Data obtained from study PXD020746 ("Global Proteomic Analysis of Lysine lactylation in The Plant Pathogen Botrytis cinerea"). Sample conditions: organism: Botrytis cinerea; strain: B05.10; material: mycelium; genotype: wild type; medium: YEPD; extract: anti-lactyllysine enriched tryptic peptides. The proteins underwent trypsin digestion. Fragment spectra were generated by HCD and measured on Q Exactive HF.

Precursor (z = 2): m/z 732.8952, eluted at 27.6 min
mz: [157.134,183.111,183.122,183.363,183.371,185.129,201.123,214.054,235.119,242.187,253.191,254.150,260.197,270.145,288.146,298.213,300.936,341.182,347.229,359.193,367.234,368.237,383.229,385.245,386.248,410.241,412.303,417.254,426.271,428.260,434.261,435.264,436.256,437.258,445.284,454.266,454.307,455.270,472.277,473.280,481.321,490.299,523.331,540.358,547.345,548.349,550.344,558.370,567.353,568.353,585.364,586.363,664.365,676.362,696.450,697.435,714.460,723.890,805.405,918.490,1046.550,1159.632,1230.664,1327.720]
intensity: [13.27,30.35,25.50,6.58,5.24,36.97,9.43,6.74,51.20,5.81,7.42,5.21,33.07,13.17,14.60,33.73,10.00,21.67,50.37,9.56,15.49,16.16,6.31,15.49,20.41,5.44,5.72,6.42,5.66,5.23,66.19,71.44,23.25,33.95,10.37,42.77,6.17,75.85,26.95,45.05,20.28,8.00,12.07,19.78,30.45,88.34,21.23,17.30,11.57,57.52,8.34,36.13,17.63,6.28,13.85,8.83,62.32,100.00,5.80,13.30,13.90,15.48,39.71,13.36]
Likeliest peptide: HPALQLEADK(+86.04)TR
Certainty: very likely, 85%
Elemental formula: C63H105N19O21; Monoisotopic mass: 1463.7732 Da; Error: +1.8 ppm; Matched intensity: 20%; Bonds covered: 8 of 11
Fragment assignments:
490.299: y3
676.362: y5
805.405: y6
918.490: y7
1046.550: y8
1159.632: y9
1230.664: y10
1327.720: y11
664.365: y11^2+
235.119: b2
288.146: b3-H2O
723.890: prec-H2O^2+
410.241: int(PALQ)
426.271: int(ALQL)